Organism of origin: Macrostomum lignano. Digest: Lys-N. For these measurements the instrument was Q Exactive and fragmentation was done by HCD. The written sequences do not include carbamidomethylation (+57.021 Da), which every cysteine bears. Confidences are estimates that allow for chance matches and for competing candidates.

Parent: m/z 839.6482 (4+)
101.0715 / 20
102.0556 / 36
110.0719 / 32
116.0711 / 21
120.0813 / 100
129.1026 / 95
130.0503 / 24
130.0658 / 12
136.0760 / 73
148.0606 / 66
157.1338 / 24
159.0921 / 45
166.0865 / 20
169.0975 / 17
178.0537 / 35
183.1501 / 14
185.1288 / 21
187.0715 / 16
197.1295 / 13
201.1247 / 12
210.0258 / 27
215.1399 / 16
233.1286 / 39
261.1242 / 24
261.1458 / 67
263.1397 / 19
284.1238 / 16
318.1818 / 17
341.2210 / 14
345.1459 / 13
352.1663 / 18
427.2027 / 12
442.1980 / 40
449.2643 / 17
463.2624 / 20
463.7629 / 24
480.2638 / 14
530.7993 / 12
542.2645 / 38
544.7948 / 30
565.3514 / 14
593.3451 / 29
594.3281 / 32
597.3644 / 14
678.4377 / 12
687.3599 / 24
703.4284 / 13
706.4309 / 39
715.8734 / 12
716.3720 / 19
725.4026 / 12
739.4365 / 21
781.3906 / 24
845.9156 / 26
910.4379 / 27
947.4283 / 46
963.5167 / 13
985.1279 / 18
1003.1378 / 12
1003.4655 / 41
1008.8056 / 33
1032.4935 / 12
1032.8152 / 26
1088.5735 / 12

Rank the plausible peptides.
KRAFVHWYVGEGMEEGEFSEAREDLAALE
Probability correct: 0.99

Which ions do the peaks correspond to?
102.0556 [immonium E] | 110.0719 [immonium H] | 120.0813 [immonium F] | 130.0503 [y1-H2O] | 136.0760 [immonium Y] | 148.0606 [y1] | 157.1338 [int LA-CO] | 159.0921 [immonium W] | 185.1288 [int LA] | 187.0715 [int GE] | 261.1458 [y2] | 263.1397 [int YV] | 318.1818 [int AFV] | 463.2624 [b7++] | 544.7948 [b8++] | 594.3281 [b9++] | 687.3599 [b11++] | 715.8734 [b12++] | 716.3720 [b12++ iso1] | 739.4365 [b6] | 781.3906 [b13++] | 845.9156 [b14++] | 910.4379 [b15++] | 947.4283 [b24+++] | 985.1279 [b25+++] | 1003.4655 [b17++] | 1008.8056 [b26+++] | 1032.4935 [b27+++] | 1088.5735 [b8]

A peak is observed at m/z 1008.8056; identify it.
The peak at m/z 1008.8056 is the ion b26+++, which here means the first 26 residues (KRAFVHWYVGEGMEEGEFSEAREDLA), charge 3+.

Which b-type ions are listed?
b6, b7, b8, b9, b11, b12, b13, b14, b15, b17, b24, b25, b26 and b27.

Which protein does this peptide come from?
Reverse transcriptase domain-containing protein (A0A1I8IEM9), residues 1481 to 1509; number of other genes with the same peptide: 18.